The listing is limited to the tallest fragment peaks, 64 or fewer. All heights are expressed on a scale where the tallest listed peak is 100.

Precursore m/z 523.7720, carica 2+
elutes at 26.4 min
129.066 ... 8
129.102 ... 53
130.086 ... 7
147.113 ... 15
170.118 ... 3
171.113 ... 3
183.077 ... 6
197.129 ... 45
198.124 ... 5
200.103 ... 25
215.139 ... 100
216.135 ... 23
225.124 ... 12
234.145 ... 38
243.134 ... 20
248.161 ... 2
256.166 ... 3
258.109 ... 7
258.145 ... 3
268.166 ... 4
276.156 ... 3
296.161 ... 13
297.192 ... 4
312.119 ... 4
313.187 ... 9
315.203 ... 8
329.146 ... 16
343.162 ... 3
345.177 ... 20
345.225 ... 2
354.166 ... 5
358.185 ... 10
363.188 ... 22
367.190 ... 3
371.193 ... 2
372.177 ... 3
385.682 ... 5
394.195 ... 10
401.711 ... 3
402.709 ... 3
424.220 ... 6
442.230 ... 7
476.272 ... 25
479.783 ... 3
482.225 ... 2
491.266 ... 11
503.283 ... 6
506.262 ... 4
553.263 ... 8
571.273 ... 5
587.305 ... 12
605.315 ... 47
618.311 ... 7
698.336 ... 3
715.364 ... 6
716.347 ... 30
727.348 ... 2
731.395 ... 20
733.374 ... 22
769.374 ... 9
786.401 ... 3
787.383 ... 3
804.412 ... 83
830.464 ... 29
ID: EIAQEIESK
Est. probability: 0.99
Also possible: none
Modified residues: none
Elemental formula: C44H75N11O18
Monoisotopic mass: 1045.5292 Da
Intensity explained: 76%
Residues whose order the peaks leave open: E1-I2
Explained peaks: a2 at 215.139 | y7 at 804.412 | y1-H2O at 129.102 | y5 at 605.315 | y2 at 234.145 | y6-NH3 at 716.347 | y4 at 476.272 | int. AQ at 200.103 | y2-H2O at 216.135 | y6 at 733.374 | y3 at 363.188 | y3-H2O at 345.177 | b2 at 243.134 | int. AQE at 329.146 | y1 at 147.113 | b3-H2O at 296.161 | b2-H2O at 225.124 | y5-H2O at 587.305 | y6-H2O++ at 358.185 | y7-NH3++ at 394.195 | int. IAQ at 313.187 | b5-H2O at 553.263 | int. QE at 258.109 | y1-NH3 at 130.086 | b4 at 442.230 | b4-H2O at 424.220 | y6-H2O at 715.364 | b5 at 571.273 | int. EIE-H2O at 354.166 | y7-NH3 at 787.383 | y7++ at 402.709 | y6++ at 367.190 | y7-H2O at 786.401 | int. EIE at 372.177 | int. QEI at 371.193

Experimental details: The study's record names Sulfurospirillum multivorans and Sulfurospirillum cavolei NBRC 109482. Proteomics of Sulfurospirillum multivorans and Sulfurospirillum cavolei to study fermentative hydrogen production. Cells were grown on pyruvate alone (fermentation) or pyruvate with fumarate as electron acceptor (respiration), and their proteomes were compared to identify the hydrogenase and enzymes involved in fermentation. Experimental condition: material: cells; extract: crude extract, short SDS gel cleanup. Enzyme used for proteolysis: trypsin. The fragmentation method was HCD, and the measurements were made on Orbitrap Fusion.